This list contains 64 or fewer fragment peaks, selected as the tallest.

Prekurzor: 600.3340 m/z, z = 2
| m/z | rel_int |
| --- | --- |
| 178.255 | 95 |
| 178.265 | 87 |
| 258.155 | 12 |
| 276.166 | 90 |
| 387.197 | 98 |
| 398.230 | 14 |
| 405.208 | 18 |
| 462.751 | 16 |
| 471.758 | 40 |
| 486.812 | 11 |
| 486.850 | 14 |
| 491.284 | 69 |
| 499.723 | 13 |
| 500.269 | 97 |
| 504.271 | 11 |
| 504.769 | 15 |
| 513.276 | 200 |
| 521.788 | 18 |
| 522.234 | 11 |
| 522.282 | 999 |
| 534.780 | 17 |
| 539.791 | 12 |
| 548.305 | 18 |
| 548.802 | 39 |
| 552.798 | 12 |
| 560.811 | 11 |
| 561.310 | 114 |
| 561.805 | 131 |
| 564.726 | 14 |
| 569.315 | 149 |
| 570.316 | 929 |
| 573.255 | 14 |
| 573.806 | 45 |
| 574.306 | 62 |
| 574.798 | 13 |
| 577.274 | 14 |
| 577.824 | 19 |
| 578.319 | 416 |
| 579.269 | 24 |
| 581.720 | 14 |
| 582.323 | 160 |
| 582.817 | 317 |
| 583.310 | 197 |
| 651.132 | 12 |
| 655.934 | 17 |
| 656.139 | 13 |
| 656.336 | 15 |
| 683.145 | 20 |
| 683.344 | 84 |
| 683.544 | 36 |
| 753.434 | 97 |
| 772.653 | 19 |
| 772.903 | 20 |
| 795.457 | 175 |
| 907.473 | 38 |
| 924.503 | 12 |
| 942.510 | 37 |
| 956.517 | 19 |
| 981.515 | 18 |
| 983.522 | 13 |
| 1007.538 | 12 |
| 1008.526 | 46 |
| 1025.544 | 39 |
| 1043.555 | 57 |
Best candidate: RSAPGGIRETR (near certain)
Elemental formula: C48H86N20O16; Theoretical neutral mass: 1198.6531 Da; Taxon: Homo sapiens; Order not shown by the fragments: A3-I7
Peaks accounted for:
mz,ion
276.166,y2
405.208,y3
561.310,y4
956.517,y9
1043.555,y10
522.282,y10²⁺
795.457,b8
398.230,b8²⁺
924.503,b9
462.751,b9²⁺
1025.544,b10
513.276,b10²⁺
258.155,y2-H2O
387.197,y3-H2O
907.473,b9-NH3
1007.538,b10-H2O
1008.526,b10-NH3
504.271,b10-H2O²⁺
504.769,b10-NH3²⁺

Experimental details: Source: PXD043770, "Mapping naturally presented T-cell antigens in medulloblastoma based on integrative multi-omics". The sample was taken from Homo sapiens. Sample details: material: brain tumor tissue; clinical group: medulloblastoma; extract: HLA class I immunoprecipitation (W6/32). The peptides were not produced by a protease digestion step. Fragmentation was carried out by CID, with Orbitrap Fusion Lumos as the instrument.